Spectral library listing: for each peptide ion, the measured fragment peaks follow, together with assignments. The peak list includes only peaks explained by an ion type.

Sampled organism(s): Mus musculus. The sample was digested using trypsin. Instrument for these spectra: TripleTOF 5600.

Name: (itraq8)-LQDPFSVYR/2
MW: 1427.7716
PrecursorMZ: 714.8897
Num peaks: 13
136.076 4 immonium Y
175.119 11 y_1
305.209 5 whole tag
314.150 5 int(PFS-H2O)
321.154 6 y_2-NH3
332.161 6 int(PFS)
390.295 4 a_1
418.292 24 b_1
546.352 5 b_2
661.377 37 b_3
750.397 3 y_6-H2O
768.402 100 y_6
1011.488 5 y_8
Match probability: 0.95